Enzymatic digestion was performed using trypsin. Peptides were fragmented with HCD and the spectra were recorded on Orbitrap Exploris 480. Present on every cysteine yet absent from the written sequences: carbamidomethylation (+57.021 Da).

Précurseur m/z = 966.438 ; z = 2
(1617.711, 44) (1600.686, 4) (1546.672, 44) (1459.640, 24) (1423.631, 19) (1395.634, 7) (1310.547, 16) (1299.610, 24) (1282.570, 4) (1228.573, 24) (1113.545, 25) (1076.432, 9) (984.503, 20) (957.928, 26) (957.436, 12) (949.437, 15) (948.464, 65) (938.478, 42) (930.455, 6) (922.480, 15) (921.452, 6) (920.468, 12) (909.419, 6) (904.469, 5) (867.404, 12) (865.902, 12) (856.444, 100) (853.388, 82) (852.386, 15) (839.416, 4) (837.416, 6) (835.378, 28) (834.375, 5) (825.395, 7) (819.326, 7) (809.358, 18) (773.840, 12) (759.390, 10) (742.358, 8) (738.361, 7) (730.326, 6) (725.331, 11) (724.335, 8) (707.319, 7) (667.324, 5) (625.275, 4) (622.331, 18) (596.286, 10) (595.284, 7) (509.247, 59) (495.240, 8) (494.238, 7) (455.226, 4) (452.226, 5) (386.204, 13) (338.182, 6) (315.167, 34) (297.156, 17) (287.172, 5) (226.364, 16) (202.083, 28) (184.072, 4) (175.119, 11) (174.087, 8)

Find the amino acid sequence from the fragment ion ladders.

Precursor neutral mass is 1930.861 Da (m/z 966.438, charge state 2+).

y ions, from the C-terminus, starting at water plus a proton (19.018):
y1 175.119: +156.101 = R
y2 338.182: +163.063 = Y
y3 452.226: +114.044 = N
y4 509.247: +57.021 = G
y5 622.331: +113.084 = L/I
y6 759.390: +137.059 = H
y7 856.444: +97.054 = P
y8 984.503: +128.059 = Q
y9 1113.545: +129.042 = E
y10 1228.573: +115.028 = D
y11 1299.610: +71.037 = A
y12 1459.640: +160.030 = C(+57.02)
y13 1546.672: +87.032 = S
y14 1617.711: +71.039 = A
MH+ - last y ion: 314.16 = a gap that may be K + W, or Q + W (this step gives no order)

b ions: N-terminus first, starting mass one proton (1.007):
b2 202.083: +201.076 = a gap that may be N + S (this step gives no order)
b3 315.167: +113.084 = L/I
b4 386.204: +71.037 = A
b? 819.326: +433.122 = an unresolved gap
b? 1076.432: +257.106 = a gap that may be A + W, or E + Q (this step gives no order)
b? 1310.547: +234.115 = a gap that may be A + Y, or F + S, or H + P (this step gives no order)
b? 1423.631: +113.084 = L/I

These steps get as far as <gap 201.076>LASCADEQPHLGNYR, leaving the gaps open. Read L as L or I.

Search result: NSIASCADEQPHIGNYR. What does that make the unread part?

Gap 201.076 -> NS (201.075)
Its calculated mass is 1930.859 Da, and the precursor gives 1930.861.

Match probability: 0.99
Fragment assignments:
| m/z | ion |
|---|---|
| 174.09 | a2+ |
| 175.12 | y1+ |
| 184.07 | b2-H2O+ |
| 202.08 | b2+ |
| 287.17 | a3+ |
| 297.16 | b3-H2O+ |
| 315.17 | b3+ |
| 338.18 | y2+ |
| 386.20 | b4+ |
| 452.23 | y3+ |
| 455.23 | b5-H2O+ |
| 509.25 | y4+ |
| 622.33 | y5+ |
| 730.33 | y12++ |
| 742.36 | y6-NH3+ |
| 759.39 | y6+ |
| 773.84 | y13++ |
| 809.36 | y14++ |
| 819.33 | b8+ |
| 839.42 | y7-NH3+ |
| 856.44 | y7+ |
| 865.90 | y15++ |
| 909.42 | y16++ |
| 957.44 | precursor-H2O++ |
| 957.93 | precursor-NH3++ |
| 984.50 | y8+ |
| 1076.43 | b10+ |
| 1113.55 | y9+ |
| 1228.57 | y10+ |
| 1299.61 | y11+ |
| 1310.55 | b12+ |
| 1395.63 | a13+ |
| 1423.63 | b13+ |
| 1459.64 | y12+ |
| 1546.67 | y13+ |
| 1600.69 | y14-NH3+ |
| 1617.71 | y14+ |